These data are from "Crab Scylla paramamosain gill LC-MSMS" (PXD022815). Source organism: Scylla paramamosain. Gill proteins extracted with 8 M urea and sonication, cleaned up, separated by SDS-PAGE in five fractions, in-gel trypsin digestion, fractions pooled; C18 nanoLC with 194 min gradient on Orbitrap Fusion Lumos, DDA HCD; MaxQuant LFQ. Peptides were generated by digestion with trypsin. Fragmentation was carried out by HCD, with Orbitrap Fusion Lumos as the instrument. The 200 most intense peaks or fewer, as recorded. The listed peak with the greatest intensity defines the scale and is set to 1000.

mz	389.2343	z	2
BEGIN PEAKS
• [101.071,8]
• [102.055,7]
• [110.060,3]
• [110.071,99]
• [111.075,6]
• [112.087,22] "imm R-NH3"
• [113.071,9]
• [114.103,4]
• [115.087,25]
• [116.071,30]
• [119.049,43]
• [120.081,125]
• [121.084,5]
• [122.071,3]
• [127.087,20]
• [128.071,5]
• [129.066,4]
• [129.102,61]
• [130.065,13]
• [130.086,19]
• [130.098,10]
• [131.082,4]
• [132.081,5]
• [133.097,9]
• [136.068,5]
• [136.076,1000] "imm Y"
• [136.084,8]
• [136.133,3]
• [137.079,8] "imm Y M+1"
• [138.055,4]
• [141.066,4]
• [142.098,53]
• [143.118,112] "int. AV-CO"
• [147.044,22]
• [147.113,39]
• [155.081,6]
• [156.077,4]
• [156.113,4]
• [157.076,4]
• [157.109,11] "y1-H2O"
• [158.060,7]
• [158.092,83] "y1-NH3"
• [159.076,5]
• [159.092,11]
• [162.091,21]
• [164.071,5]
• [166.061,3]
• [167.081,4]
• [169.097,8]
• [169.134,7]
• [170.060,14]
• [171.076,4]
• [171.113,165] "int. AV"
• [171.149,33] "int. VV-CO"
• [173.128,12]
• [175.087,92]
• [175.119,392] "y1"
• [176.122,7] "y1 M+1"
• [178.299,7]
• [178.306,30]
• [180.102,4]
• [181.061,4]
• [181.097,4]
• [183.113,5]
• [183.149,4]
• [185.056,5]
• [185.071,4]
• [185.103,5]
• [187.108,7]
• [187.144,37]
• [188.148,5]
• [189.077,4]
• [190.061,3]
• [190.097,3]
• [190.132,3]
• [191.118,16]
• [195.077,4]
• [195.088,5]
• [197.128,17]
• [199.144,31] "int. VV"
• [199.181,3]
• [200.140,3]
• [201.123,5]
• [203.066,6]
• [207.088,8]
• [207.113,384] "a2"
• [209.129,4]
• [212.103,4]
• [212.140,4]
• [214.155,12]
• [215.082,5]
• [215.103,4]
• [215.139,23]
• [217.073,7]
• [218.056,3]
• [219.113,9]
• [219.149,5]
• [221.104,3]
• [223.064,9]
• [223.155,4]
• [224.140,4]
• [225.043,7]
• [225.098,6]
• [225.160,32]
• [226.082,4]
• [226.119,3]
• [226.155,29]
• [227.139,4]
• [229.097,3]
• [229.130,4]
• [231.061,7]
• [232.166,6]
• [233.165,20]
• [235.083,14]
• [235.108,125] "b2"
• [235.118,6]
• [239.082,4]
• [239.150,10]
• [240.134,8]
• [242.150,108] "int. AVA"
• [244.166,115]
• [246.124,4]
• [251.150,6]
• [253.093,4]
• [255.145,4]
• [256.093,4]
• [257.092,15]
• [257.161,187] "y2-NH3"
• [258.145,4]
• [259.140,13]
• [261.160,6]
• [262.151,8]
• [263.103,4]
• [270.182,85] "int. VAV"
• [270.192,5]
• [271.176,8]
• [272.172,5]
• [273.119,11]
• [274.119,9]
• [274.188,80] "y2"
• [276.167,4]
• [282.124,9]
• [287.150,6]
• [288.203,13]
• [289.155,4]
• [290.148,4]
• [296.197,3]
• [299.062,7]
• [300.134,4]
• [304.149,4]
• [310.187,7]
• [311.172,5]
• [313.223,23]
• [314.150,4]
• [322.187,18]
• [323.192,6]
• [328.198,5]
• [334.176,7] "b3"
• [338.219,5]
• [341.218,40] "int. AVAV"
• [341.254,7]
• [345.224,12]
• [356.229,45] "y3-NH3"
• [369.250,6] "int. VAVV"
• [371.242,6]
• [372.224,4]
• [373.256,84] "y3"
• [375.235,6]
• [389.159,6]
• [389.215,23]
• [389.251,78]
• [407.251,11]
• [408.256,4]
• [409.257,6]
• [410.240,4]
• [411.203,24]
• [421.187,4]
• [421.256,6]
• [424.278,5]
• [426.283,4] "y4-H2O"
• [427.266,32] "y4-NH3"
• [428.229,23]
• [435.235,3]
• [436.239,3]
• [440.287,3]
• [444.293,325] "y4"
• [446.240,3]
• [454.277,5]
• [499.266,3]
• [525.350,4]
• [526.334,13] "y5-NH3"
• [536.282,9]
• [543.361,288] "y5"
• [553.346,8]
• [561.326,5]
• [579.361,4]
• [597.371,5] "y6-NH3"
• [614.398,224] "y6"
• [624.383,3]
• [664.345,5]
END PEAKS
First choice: YAVAVVR 99%
Molecular formula: C36H60N10O9
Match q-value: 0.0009
Protein: Transferrin-like domain-containing protein (O3P69_000894, A0AAW0UVA1)
Order not shown by the fragments: none